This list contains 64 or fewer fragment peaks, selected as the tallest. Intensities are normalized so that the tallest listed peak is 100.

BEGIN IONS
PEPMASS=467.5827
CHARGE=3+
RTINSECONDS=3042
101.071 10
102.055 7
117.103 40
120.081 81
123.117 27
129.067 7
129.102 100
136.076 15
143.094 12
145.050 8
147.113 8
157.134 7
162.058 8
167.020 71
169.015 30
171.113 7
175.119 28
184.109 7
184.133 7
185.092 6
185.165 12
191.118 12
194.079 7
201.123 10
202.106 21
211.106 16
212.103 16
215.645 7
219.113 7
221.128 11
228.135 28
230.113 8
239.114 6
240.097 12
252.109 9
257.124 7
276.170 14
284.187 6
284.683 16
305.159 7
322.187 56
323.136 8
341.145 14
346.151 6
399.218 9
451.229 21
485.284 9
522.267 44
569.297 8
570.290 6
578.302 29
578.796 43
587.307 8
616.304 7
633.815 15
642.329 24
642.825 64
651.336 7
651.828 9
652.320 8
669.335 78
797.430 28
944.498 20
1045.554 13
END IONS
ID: VQQTFKFAEFR
Probability correct: 99%
Modifications: none
Calculated mass: 1399.7248 Da
Precursor mass error: +1.0 ppm
Explained intensity: 55%
Bond coverage: 10 of 10
Protein match: Uncharacterized protein (Esi_0176_0063, D8LGT3)
Position in protein: 141-151
Organism: Ectocarpus siliculosus
Neutral mass: 1399.726 Da
Stretches of unproven order: none
Peaks accounted for: 175.119 = y1, 322.187 = y2, 451.229 = y3, 522.267 = y4, 669.335 = y5, 797.430 = y6, 399.218 = y6^2, 944.498 = y7, 1045.554 = y8, 587.307 = y9^2, 651.336 = y10^2, 228.135 = b2, 305.159 = y2-NH3, 578.302 = y9-H2O^2, 578.796 = y9-NH3^2, 642.329 = y10-H2O^2, 642.825 = y10-NH3^2, 211.106 = b2-NH3, 191.118 = int(FA-CO), 212.103 = int(QT-H2O), 219.113 = int(FA), 230.113 = int(QT), 257.124 = int(QQ), 276.170 = int(FK), 101.071 = Imm-Q, 102.055 = Imm-E, 120.081 = Imm-F

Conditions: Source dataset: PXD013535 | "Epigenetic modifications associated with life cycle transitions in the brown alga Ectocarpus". Sample from Ectocarpus siliculosus. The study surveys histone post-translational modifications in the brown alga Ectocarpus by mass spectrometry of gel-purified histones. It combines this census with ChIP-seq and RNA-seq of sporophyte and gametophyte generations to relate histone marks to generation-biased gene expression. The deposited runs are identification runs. Digestion enzyme: trypsin. Setup: Q Exactive HF-X, HCD.